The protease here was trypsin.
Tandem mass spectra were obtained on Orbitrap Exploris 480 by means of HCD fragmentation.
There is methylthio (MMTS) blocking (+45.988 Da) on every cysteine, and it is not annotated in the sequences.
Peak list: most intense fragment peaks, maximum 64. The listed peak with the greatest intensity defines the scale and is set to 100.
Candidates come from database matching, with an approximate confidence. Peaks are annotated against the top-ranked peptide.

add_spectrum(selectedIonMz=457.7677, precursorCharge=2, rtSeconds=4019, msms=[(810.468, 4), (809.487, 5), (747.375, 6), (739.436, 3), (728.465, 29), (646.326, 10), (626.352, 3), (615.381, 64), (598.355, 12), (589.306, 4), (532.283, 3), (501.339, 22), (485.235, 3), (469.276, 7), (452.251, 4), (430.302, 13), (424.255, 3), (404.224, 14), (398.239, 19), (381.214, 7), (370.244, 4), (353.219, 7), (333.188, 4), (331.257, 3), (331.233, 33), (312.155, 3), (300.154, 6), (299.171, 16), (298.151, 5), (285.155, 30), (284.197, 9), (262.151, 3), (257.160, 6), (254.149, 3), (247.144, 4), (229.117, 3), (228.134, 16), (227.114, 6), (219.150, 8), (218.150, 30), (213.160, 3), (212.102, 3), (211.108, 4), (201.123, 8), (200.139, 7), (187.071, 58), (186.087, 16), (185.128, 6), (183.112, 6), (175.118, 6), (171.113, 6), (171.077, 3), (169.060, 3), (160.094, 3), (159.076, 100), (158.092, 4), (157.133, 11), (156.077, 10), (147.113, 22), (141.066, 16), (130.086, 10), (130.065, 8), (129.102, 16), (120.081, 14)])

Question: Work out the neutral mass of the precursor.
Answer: The calculation (m/z − 1.00728) × 2 returns 913.521 Da.

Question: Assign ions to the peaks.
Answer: y1-H2O 129.102 | y1-NH3 130.086 | y1 147.113 | int AL-CO 157.133 | int NA-CO 158.092 | a2 159.076 | b2-H2O 169.060 | int AV 171.113 | int AL 185.128 | int NA 186.087 | b2 187.071 | y2-H2O 200.139 | y2-NH3 201.123 | int VL 213.160 | y2 218.150 | int LN 228.134 | int AVL 284.197 | int NAV 285.155 | int ALN 299.171 | b3 300.154 | y3 331.233 | int LNAV 398.239 | y4 430.302 | b5 485.235 | y5 501.339 | y6-NH3 598.355 | y6 615.381 | y7 728.465

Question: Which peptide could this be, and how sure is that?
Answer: DALNAVLAK (prob. 0.99)
Looks chimeric with: VFTSWTGGGAAASR, charge 3, m/z 456.56; its peaks: y1 175.118 | b2 247.144 | y2 262.151 | y3 333.188 | y4 404.224 | y6 532.283 | y7 589.306 | y8 646.326 | y9 747.375